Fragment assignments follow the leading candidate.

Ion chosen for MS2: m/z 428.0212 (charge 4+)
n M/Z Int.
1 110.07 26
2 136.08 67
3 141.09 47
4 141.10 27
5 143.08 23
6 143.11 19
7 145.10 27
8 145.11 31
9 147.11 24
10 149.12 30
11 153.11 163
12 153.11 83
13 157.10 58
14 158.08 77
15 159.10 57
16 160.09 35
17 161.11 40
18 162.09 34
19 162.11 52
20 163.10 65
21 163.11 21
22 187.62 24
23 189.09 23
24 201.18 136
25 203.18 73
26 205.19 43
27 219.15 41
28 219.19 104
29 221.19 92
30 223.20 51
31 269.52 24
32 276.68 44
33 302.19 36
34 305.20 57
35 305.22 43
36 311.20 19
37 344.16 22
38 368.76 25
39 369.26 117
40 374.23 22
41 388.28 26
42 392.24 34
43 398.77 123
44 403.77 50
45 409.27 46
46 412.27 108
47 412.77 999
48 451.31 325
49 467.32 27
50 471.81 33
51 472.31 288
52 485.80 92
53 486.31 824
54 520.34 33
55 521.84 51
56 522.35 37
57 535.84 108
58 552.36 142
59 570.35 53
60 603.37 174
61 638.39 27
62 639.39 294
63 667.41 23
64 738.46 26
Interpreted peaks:
451.31  y1
552.36  y2
276.68  y2++
639.39  y3
738.46  y4
392.24  b1
412.77  b2++
486.31  b3++
535.84  b4++
311.20  y3-H2O++
403.77  b2-H2O++
570.35  b5-H2O++
189.09  int. ST
305.20  cleaved tag
Best match: [iTRAQ8plex]-SK[iTRAQ8plex]FVSTK[iTRAQ8plex] (confidence 0.99)
Mods: an iTRAQ 8-plex tag on the N-terminus, an iTRAQ 8-plex tag on K2 and an iTRAQ 8-plex tag on K7; Backbone bonds with an ion: 6 of 6; Neutral mass: 1708.056 Da; Residues whose order the peaks leave open: none

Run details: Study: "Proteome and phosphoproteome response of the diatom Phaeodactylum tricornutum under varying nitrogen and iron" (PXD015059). Material from Phaeodactylum tricornutum was analysed. Sample conditions: material: cells; fraction: fraction 2. Measurements were performed with LTQ Orbitrap Velos as the instrument.